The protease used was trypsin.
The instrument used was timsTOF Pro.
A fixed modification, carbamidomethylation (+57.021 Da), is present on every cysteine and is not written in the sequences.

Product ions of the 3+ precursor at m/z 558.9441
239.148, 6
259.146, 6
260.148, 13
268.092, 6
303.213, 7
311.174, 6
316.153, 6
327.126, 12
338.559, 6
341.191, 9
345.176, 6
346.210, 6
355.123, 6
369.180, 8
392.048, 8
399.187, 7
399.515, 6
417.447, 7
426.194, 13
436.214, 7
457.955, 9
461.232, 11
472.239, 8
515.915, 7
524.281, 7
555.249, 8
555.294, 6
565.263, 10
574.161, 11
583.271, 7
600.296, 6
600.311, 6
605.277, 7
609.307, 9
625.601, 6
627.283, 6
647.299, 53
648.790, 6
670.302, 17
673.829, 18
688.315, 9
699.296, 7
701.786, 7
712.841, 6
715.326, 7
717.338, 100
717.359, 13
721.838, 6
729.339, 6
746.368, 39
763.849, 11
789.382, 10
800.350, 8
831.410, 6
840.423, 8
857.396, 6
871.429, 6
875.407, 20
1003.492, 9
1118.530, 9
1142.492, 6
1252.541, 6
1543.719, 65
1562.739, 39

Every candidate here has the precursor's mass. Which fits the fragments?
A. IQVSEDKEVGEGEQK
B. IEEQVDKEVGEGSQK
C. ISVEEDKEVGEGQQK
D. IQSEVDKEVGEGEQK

D, sequence IQSEVDKEVGEGEQK. b and y ions that find a matching peak: 7 for A, 1 for B, 1 for C and 9 for D.

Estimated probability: 99%
Ions assigned: b3-H2O+ at 311.174; y4+ at 461.232; int EVDK at 472.239; y11-H2O++ at 600.296; y11++ at 609.307; y6+ at 647.299; y12++ at 673.829; y13++ at 717.338; y7-NH3+ at 729.339; y7+ at 746.368; y8-H2O+ at 857.396; y8+ at 875.407; y9+ at 1003.492; y10+ at 1118.530; y14-H2O+ at 1543.719